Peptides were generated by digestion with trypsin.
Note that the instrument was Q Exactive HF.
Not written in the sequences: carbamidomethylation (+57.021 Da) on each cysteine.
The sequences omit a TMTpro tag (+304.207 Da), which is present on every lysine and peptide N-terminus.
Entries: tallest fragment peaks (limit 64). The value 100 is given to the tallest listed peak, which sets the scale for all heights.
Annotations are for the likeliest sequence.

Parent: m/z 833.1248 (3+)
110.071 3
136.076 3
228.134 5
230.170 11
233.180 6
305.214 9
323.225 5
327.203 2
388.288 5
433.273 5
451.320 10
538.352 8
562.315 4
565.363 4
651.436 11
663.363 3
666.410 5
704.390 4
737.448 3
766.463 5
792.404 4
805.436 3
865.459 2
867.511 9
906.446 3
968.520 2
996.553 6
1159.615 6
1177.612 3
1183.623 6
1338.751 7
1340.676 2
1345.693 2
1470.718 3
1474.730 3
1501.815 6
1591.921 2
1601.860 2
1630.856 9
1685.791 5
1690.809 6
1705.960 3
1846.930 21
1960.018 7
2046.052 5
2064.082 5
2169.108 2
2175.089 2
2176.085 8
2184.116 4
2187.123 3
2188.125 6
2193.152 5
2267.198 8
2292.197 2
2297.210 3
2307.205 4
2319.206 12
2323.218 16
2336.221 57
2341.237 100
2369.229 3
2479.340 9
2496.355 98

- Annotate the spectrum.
    451.320 y1 +K
  538.352 y2 +S
  651.436 y3 +L
  766.463 y4 +D
  867.511 y5 +T
  996.553 y6 +E
  1159.615 y7 +Y
  1591.921 y8 +K
  1705.960 y9 +N
  433.273 b1 +Q
  562.315 b2 +E
  663.363 b3 +T
  792.404 b4 +E
  906.446 b5 +N
  1338.751 b6 +K
  1501.815 b7 +Y
  1630.856 b8 +E
  1846.930 b10 +TD
  1960.018 b11 +L
  136.076 imm. Y
  305.214 cleaved tag

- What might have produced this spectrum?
  QETENKYETDLSK
P(correct): 0.99
Alternative assignments: none close